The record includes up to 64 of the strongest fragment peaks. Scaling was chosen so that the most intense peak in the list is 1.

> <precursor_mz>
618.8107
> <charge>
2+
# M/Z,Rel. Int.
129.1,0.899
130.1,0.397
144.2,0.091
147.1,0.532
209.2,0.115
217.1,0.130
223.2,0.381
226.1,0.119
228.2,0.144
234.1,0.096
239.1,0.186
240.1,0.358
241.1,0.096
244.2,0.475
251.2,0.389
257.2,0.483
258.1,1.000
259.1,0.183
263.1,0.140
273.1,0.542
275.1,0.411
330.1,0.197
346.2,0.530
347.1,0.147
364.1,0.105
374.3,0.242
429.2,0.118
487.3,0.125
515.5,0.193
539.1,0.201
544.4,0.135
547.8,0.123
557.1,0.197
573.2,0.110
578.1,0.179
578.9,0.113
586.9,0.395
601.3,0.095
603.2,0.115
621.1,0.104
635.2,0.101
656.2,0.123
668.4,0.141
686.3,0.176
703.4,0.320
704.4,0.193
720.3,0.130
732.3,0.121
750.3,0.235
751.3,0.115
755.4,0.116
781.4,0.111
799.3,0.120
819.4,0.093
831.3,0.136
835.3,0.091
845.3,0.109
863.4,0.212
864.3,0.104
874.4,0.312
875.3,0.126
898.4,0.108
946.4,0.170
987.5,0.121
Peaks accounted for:
147.1,y1 +K
275.1,y2 +Q
374.3,y3 +V
487.3,y4 +L
703.4,y6 +SE
946.4,y8 +DK
144.2,b1 +[Acetyl]-T
750.3,b6
863.4,b7 +L
129.1,y1-H2O
257.2,y2-H2O
258.1,y2-NH3
273.1,b2-H2O
603.2,b5-H2O
732.3,b6-H2O
845.3,b7-H2O
263.1,a2
835.3,a7
704.4,y6 isotope
751.3,b6 isotope
864.3,b7 isotope
Putative peptide: [Acetyl]-TM[Oxidation]DKSELVQK 0.99
Formula: C51H89N13O20S
Error: +0.1 ppm
Backbone bonds with an ion: 7 of 9
Protein: 14-3-3 protein beta/alpha (Ywhab, P35213)
Position in protein: 2-11
Protein's organism: Rattus norvegicus
Measured neutral mass: 1235.607 Da
Order not shown by the fragments: D3-K4, S5-E6

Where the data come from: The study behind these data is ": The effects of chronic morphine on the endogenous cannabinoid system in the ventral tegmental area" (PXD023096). Species of origin: Rattus norvegicus. The sample: strain: Sprague Dawley; material: ventral tegmental area tissue; extract: RIPA lysate, SDS-PAGE in-gel trypsin digest. Run on Orbitrap Fusion Lumos. The fragment scans are low resolution (about ±0.5 m/z).